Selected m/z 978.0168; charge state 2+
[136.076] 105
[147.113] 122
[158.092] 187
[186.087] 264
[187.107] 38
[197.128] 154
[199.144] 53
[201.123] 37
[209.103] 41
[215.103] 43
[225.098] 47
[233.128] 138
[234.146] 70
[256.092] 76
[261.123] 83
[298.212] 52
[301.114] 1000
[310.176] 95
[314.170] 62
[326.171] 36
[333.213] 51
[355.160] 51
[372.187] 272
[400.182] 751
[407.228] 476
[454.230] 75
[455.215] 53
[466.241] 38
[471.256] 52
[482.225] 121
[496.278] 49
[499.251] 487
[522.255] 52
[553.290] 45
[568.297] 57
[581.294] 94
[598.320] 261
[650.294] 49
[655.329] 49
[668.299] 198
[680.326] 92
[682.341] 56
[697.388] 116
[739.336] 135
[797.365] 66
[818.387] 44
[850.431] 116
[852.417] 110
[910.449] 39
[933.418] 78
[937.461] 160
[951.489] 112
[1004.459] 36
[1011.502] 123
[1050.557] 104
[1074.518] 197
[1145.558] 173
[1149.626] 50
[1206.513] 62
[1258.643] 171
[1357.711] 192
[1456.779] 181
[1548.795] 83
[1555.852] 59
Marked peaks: 301.11 b(3); 400.18 b(4); 499.25 b(5); 407.23 y(3); 372.19 a(4); 186.09 b(2); 598.32 b(6); 1074.52 y(10); 1357.71 y(13); 158.09 a(2); 1456.78 y(14); 1145.56 y(11); 1258.64 y(12); 937.46 y(9); 233.13 int. PY-CO; 147.11 y(1); 697.39 b(7); 850.43 y(8); 136.08 immonium Y; 310.18 y(2); 680.33 y(6); 1548.80 b(16); 261.12 int. PY; 314.17 int. DVV; 1555.85 y(15); 199.14 int. VV; 522.26 y(4); 471.26 a(5); 298.21 int. VVV; 225.10 int. HS; 215.10 int. DV; 209.10 int. AH; 187.11 int. DV-CO; 201.12 int. LS
Peptide candidates:
1. [+57.0215]-GADVVVVLAHSGLSADPYK	medium

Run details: Material from Escherichia coli was analysed. The proteins were cleaved with trypsin. Measured on Q Exactive (HCD).